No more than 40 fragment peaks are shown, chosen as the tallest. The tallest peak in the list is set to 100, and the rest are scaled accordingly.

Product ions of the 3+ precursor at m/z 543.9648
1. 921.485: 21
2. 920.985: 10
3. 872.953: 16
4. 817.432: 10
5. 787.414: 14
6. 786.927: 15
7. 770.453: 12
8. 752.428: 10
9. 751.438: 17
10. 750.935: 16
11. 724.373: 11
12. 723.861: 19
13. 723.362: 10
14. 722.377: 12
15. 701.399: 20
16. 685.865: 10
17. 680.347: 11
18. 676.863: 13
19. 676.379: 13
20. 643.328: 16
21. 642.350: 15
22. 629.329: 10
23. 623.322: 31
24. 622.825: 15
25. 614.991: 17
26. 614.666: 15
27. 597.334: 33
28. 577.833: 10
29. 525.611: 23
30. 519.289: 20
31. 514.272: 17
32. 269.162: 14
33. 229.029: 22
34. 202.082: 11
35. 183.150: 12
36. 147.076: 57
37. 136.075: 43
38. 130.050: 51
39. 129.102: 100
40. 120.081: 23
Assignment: KRSVGELPSTVESLQ
Confidence: strong
Alternatives: n/a
Molecular formula: C69H120N20O25 | Theoretical neutral mass: 1628.8733 Da | Share of listed intensity explained: 23% | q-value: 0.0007 | Taxon: Homo sapiens | Order taken from the database: K1-L7, P8-V11
Annotation: y1 +Q at 147.076 | b7 at 770.453 | b11^2 at 577.833 | b12^2 +E at 642.350 | b13^2 +S at 685.865 | y1-NH3 at 130.050 | b10-H2O^2 at 519.289 | b13-H2O^2 at 676.863

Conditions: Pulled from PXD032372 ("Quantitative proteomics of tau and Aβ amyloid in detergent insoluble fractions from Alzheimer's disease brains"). The sample derives from Homo sapiens. Conditions of this sample: material: frontal cortex; clinical group: Alzheimer's disease. Proteolysis: Lys-N. Instrument: Orbitrap Eclipse, HCD.